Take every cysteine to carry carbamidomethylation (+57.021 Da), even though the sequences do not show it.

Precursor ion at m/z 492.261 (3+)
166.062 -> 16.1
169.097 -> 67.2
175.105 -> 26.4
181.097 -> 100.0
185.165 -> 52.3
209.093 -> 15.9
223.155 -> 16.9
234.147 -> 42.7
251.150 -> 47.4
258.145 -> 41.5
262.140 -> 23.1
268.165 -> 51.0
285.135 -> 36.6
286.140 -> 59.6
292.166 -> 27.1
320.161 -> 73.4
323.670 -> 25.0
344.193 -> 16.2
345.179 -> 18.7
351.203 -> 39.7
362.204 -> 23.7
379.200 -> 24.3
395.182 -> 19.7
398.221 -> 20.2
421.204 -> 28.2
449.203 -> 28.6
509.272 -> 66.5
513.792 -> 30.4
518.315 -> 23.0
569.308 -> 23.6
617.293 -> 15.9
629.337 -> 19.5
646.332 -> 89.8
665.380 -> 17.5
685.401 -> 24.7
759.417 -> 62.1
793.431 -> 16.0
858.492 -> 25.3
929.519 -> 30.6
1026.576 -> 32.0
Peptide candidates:
* YK(fo)EPAVIHFQSK (likely)
* (fo)-YKEPAVIHFQSK (long shot)
The fragments leave the site open.
Neutral mass: 1473.761 Da
Matched peaks (top candidate): y2 = 234.147; y3 = 362.204; y4 = 509.272; y5 = 646.332; y5++ = 323.670; y6 = 759.417; y7 = 858.492; y8 = 929.519; y9 = 1026.576; y9++ = 513.792; b2 = 320.161; b3 = 449.203; b5 = 617.293; y3-H2O = 344.193; y3-NH3 = 345.179; y10-H2O++ = 569.308; a2 = 292.166; a3 = 421.204; PA internal = 169.097; IH-CO internal = 223.155; IH internal = 251.150; K(fo)E-CO internal = 258.145; PAV internal = 268.165; HF internal = 285.135; K(fo)E internal = 286.140; IHF internal = 398.221; PAVIHF internal = 665.380

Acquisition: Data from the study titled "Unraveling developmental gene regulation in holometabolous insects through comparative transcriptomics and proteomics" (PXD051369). The sample material stems from Bombyx mori. Conditions of this sample: material: whole animal; time: egg, freshly laid (white); stage: egg. Protease for the digest: trypsin. Measured on Orbitrap Exploris 480 (HCD).